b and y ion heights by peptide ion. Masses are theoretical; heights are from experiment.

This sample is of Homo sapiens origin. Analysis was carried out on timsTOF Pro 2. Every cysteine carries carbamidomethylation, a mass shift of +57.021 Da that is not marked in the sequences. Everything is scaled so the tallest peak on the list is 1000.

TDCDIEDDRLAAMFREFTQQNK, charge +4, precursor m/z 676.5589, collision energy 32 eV
492.139|726[b4] 599.304|682[y9^2+] 605.224|427[b5] 618.321|611[y5] 700.343|1000[y11^2+] 792.404|758[y13^2+] 1158.007|535[b19^2+] 1328.642|236[y10]

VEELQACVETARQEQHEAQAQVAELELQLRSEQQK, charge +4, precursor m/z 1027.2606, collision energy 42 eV
358.161|991[b3] 403.230|836[y3] 471.245|724[b4] 830.371|293[b7] 899.987|1000[y15^2+] 929.440|793[b8] 1016.548|604[y8] 1019.468|354[b17^2+] 1232.133|586[y21^2+] 1489.201|905[b26^2+]

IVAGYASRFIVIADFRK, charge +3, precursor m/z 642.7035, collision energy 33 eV
213.160|109[b2] 341.218|80[b4] 450.282|231[y3] 483.264|79[b9^2+] 565.309|72[y4] 636.346|155[y5] 645.882|33[b12^2+] 676.396|127[y11^2+] 711.914|144[y12^2+] 749.430|83[y6]
793.446|121[y13^2+] 821.957|481[y14^2+] 848.499|124[y7] 857.475|1000[y15^2+] 907.010|81[y16^2+] 965.520|111[b9] 1078.604|187[b10] 1108.651|123[y9]

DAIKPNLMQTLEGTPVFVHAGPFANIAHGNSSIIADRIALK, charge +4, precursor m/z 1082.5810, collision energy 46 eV
600.419|197[y5] 752.430|234[b7] 756.890|369[b14^2+] 854.951|430[b16^2+] 899.567|184[y8] 1012.651|98[y9] 1046.548|123[b19^2+] 1082.067|451[b20^2+] 1083.095|1000[y21^2+] 1099.683|295[y10]
1110.578|312[b21^2+] 1112.577|312[b10] 1187.143|418[y23^2+] 1236.677|451[y24^2+] 1417.239|37[b27^2+] 1487.307|250[y29^2+] 1551.828|353[y30^2+] 1658.894|37[y32^2+]

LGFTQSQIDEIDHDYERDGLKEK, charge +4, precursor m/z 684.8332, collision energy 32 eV
318.181|83[b3] 419.229|860[b4] 423.246|675[y7^2+] 547.287|567[b5] 695.341|751[y11^2+] 752.855|803[y12^2+] 762.378|369[b7] 809.397|1000[y13^2+] 931.432|764[y15^2+] 987.974|580[y16^2+]
1052.003|860[y17^2+] 1095.519|675[y18^2+] 1159.548|465[y19^2+]

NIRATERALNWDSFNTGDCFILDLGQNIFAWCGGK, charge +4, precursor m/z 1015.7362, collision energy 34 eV
421.186|781[y4] 421.236|522[b7^2+] 607.266|494[y5] 619.293|517[y11^2+] 663.357|410[b11^2+] 675.835|742[y12^2+] 678.303|893[y6] 733.348|511[y13^2+] 789.890|641[y14^2+] 825.371|1000[y7]
837.921|421[b14^2+] 938.455|343[y8] 1052.498|888[y9] 1180.557|270[y10] 1185.040|360[b20^2+] 1237.578|545[y11] 1241.582|320[b21^2+] 1298.124|893[b22^2+] 1350.662|202[y12] 1355.638|247[b23^2+]
1412.180|736[b24^2+] 1440.690|584[b25^2+] 1440.734|253[b12] 1465.689|517[y13] 1504.720|202[b26^2+] 1561.741|129[b27^2+] 1578.773|309[y14]

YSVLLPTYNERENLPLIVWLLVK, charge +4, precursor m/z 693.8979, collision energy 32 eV
251.103|645[b2] 350.171|901[b3] 463.255|298[b4] 472.349|876[y4] 540.863|1000[y9^2+] 576.339|827[b5] 597.405|777[y10^2+] 658.429|529[y5] 673.392|678[b6] 757.497|735[y6]
790.391|785[b13^2+] 870.581|827[y7] 895.460|1000[b15^2+] 918.541|604[y15^2+] 952.002|669[b16^2+] 983.665|248[y8] 1000.072|760[y16^2+] 1058.078|719[b18^2+] 1080.718|388[y9] 1099.123|421[y18^2+]